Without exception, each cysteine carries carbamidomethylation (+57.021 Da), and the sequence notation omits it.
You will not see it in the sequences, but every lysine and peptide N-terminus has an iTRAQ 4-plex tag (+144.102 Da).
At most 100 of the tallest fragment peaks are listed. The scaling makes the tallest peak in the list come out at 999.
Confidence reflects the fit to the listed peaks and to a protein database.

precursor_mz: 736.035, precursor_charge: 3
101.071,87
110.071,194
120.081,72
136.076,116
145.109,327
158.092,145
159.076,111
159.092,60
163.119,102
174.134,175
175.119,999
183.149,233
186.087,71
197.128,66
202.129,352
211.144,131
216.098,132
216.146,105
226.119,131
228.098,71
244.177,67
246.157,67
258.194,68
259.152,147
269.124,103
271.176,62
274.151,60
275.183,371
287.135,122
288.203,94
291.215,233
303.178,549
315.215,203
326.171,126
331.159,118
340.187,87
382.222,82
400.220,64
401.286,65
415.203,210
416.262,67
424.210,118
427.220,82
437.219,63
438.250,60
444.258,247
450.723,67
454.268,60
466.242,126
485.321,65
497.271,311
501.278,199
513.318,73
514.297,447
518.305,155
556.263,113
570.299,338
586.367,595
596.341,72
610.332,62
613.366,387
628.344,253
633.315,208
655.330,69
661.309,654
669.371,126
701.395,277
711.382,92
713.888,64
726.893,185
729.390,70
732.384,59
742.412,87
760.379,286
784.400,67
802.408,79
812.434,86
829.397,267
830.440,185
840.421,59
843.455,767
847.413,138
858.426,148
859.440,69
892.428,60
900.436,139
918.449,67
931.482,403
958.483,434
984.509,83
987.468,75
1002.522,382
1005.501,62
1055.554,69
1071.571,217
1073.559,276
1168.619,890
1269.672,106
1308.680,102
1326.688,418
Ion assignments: 175.12 y(1)+ | 288.20 y(2)+ | 401.29 y(3)+ | 586.37 y(5)+ | 701.40 y(6)+ | 830.44 y(7)+ | 931.48 y(8)+ | 466.24 y(8)++ | 1002.52 y(9)+ | 1073.56 y(10)+ | 216.15 b(1)+ | 315.22 b(2)+ | 444.26 b(3)+ | 501.28 b(4)+ | 661.31 b(5)+ | 760.38 b(6)+ | 847.41 b(7)+ | 918.45 b(8)+ | 158.09 y(1)-NH3+ | 271.18 y(2)-NH3+ | 812.43 y(7)-H2O+ | 984.51 y(9)-H2O+ | 1055.55 y(10)-H2O+ | 829.40 b(7)-H2O+ | 900.44 b(8)-H2O+ | 987.47 b(9)-H2O+ | 416.26 a(3)+ | 633.32 a(5)+ | 732.38 a(6)+ | 269.12 int(ASQ-H2O) | 287.14 int(ASQ) | 101.07 imm. Q | 145.11 whole tag
ID: AVEGCVSASQAATEDGQLLR [secure, 99%]
Chemical formula: C87[13C]3H152N27[15N]O34S; Calculated monoisotopic mass: 2205.0817 Da; Share of listed intensity explained: 39%; Cleavages seen: 17 of 19; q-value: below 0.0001; Source protein: Talin-1 (Tln1, P26039); Species: Mus musculus; Neutral mass: 2205.083 Da; Order taken from the database: S9-Q10, G16-Q17

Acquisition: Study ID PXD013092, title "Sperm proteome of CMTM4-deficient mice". Biological source: Mus musculus. Protein digestion was performed with trypsin. Spectra were acquired on Q Exactive.